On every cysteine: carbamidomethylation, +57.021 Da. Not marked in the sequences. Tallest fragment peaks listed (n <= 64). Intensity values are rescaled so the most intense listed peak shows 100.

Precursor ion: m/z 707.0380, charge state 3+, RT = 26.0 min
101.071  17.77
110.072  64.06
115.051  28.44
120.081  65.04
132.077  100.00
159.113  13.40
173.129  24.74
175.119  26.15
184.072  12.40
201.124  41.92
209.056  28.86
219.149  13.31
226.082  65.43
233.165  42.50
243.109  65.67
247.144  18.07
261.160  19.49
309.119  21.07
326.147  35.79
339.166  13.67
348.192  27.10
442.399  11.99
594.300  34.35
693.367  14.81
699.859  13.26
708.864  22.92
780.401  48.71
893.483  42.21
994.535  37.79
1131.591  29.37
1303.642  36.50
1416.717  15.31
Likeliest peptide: NQTVFILGDHTLSVGAQYR
Probability: 99%
Molecular formula: C94H147N27O29
Monoisotopic mass: 2118.0858 Da
Precursor mass error: +3.0 ppm
Intensity explained: 78%
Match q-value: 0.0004
Observed mass: 2118.092 Da
Annotated peaks: {"101.071": "imm Q", "110.072": "imm H", "120.081": "imm F", "173.129": "internal-TV-CO", "175.119": "y1+", "201.124": "internal-TV", "219.149": "internal-VF-CO", "226.082": "b2-NH3+", "233.165": "internal-FI-CO", "243.109": "b2+", "247.144": "internal-VF", "261.160": "internal-FI", "326.147": "b3-H2O+", "348.192": "internal-TVF", "594.300": "y5+", "693.367": "y6+", "699.859": "y13-H2O++", "708.864": "y13++", "780.401": "y7+", "893.483": "y8+", "994.535": "y9+", "1131.591": "y10+", "1303.642": "y12+", "1416.717": "y13+"}

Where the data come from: Protease: trypsin. Acquisition instrument: Q Exactive.